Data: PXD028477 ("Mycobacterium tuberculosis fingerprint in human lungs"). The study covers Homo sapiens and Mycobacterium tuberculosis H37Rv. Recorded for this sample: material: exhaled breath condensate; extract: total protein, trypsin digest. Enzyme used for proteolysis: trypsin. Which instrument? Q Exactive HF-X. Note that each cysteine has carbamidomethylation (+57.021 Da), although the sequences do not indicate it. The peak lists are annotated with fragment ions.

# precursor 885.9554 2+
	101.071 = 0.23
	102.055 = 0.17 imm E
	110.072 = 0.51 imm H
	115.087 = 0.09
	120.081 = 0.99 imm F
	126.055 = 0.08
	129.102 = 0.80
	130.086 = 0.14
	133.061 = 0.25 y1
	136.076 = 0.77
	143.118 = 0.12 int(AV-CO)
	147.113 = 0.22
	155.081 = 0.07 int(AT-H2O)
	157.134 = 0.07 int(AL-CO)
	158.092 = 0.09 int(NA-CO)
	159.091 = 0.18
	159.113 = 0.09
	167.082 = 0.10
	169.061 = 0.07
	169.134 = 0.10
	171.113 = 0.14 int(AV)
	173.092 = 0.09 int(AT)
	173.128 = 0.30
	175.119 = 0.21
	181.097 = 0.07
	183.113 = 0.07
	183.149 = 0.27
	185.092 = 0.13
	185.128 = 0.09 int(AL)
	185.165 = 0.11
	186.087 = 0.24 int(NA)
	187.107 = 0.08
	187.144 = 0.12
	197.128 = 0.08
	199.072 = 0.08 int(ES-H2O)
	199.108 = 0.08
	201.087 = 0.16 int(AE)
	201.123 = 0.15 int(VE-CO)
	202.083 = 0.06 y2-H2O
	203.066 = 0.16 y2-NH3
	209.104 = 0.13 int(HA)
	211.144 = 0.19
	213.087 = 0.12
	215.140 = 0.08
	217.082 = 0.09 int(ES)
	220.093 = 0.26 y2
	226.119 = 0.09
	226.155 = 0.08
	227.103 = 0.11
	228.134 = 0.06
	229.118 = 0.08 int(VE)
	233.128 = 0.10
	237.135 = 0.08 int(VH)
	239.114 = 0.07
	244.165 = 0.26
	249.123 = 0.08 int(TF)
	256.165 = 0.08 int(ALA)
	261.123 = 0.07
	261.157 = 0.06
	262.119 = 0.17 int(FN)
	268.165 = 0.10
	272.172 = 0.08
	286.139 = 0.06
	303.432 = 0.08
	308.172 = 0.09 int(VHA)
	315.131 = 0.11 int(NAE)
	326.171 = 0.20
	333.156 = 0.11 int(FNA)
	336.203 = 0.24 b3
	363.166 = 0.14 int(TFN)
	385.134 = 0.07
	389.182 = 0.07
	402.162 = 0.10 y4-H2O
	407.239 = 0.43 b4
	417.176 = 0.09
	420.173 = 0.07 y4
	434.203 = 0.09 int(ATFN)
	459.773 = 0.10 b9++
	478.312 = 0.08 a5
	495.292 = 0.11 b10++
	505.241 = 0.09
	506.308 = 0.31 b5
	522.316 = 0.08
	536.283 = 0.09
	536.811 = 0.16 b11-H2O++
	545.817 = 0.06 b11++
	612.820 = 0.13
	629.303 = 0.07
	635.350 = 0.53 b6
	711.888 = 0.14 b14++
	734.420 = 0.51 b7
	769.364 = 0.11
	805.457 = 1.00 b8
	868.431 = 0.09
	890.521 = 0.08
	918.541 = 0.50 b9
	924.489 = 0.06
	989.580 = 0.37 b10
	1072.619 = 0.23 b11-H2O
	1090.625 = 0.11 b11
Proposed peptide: VVHAVEVALATFNAESN, probability 0.99
Mods: none; Molecular formula: C78H123N21O26; Monoisotopic mass: 1769.8948 Da; Bonds covered: 13 of 16; Protein: Alpha-2-HS-glycoprotein (AHSG, P12763); Protein positions: 160-176; Taxon: Bos taurus; Cleavage: one end was not made by the enzyme